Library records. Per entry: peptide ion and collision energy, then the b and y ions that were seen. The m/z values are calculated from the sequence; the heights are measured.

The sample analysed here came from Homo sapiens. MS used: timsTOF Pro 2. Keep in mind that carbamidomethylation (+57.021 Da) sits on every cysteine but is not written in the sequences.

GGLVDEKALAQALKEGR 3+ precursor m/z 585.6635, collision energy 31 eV
228.134[7%] b3
232.140[15%] y2
301.685[19%] y5++
327.203[19%] b4
337.203[29%] y6++
361.183[23%] y3
436.751[30%] y8++
442.230[15%] b5
442.248[22%] b9++
477.766[27%] b10++
489.278[49%] y4
493.293[20%] y9++
528.812[20%] y10++
541.796[20%] b11++
571.272[16%] b6
577.314[19%] b12++
592.859[38%] y11++
602.362[32%] y5
657.380[32%] y12++
673.399[19%] y6
699.367[9%] b7
714.894[76%] y13++
762.425[18%] b15++
764.428[100%] y14++
770.404[46%] b8
801.458[25%] y7
820.970[26%] y15++
849.481[3%] y16++
872.495[37%] y8
883.488[22%] b9
954.525[21%] b10
985.579[23%] y9
1056.616[18%] y10
1082.584[8%] b11
1266.705[4%] b13

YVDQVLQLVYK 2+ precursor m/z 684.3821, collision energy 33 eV
263.139[37%] b2
310.176[67%] y2
378.166[34%] b3
409.245[66%] y3
506.225[41%] b4
522.329[62%] y4
605.293[66%] b5
650.387[45%] y5
718.377[70%] b6
763.471[100%] y6
846.436[7%] b7
862.540[33%] y7
959.520[19%] b8
990.598[35%] y8
1058.588[23%] b9
1105.625[31%] y9
1204.694[16%] y10

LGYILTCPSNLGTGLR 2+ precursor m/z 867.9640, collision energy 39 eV
334.176[67%] b3
446.272[81%] y4
447.260[79%] b4
503.294[69%] y5
560.344[72%] b5
616.378[68%] y6
661.392[43%] b6
730.421[13%] y7
817.453[60%] y8
821.423[49%] b7
914.505[100%] y9
918.475[44%] b8
1074.536[55%] y10
1175.584[31%] y11
1232.634[27%] b11
1288.668[16%] y12
1289.656[15%] b12

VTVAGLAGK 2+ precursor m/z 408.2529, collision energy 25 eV
201.123[5%] b2
204.134[5%] y2
275.171[14%] y3
300.192[4%] b3
371.229[6%] b4
388.255[6%] y4
445.277[26%] y5
516.314[76%] y6
541.334[1%] b6
612.372[3%] b7
615.382[100%] y7
669.393[5%] b8
716.430[93%] y8